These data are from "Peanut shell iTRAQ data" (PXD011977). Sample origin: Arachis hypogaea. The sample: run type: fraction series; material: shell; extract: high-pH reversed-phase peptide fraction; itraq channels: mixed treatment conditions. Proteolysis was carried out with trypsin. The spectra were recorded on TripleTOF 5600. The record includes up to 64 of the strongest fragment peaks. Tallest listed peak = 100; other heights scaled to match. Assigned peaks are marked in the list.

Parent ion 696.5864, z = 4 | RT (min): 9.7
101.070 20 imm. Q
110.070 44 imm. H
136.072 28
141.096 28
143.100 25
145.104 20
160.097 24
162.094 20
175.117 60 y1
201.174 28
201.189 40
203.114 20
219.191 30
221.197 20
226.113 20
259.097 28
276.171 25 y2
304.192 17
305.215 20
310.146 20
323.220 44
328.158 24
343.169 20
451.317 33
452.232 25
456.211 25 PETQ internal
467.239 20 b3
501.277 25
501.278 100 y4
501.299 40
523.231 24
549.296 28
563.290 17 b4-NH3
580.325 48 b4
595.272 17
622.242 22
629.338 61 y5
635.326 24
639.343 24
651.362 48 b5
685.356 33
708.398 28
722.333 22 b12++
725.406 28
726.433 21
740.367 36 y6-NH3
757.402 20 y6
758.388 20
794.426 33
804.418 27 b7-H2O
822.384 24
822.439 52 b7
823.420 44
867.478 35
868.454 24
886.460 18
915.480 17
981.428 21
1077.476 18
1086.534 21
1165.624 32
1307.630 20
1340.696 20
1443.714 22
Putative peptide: RFYLAGNPEEEHPETQQQQPQTR - highly likely
Theoretical neutral mass: 2782.3059 Da; Backbone bonds with an ion: 10 of 22; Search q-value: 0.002; Observed mass: 2782.316 Da; Residues whose order the peaks leave open: R1-Y3, G6-N7, P8-H12, P13-Q17, P20-Q21